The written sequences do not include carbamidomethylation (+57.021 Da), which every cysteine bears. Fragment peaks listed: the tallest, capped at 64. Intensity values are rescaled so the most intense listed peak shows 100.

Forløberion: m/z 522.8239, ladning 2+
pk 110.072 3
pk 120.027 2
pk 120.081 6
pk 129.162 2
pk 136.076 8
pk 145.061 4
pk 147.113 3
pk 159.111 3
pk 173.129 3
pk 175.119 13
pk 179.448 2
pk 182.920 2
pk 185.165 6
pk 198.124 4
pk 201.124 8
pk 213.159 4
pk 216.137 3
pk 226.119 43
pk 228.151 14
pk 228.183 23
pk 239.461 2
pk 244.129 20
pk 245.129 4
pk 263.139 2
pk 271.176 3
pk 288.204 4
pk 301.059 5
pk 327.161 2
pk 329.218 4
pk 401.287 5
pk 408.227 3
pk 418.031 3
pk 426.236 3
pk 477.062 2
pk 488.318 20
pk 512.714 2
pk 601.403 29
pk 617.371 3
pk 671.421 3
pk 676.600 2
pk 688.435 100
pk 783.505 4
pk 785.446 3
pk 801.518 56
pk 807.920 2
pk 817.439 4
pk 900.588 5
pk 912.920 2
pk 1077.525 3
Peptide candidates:
- GSVLSLSLLR | 99%
Modifications: none | Formula: C46H85N13O14 | Monoisotopic mass: 1043.6339 Da | Error: -0.6 ppm | Bond coverage: 8 of 9 | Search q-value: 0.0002 | Residues the ladder does not order: G1-S2
Peak assignments:
- b2+, 145.061
- internal LS-CO, 173.129
- y1+, 175.119
- internal VL-CO, 185.165
- internal LS, 201.124
- internal VL, 213.159
- a3+, 216.137
- b3-H2O+, 226.119
- b3+, 244.129
- y2-NH3+, 271.176
- y2+, 288.204
- y3+, 401.287
- b5-H2O+, 426.236
- y4+, 488.318
- y5+, 601.403
- y6+, 688.435
- y7-H2O+, 783.505
- y7+, 801.518
- y8+, 900.588

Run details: Taxonomy: Equus caballus. The digesting enzyme was trypsin. Mass spectrometer Q Exactive HF, fragmentation HCD.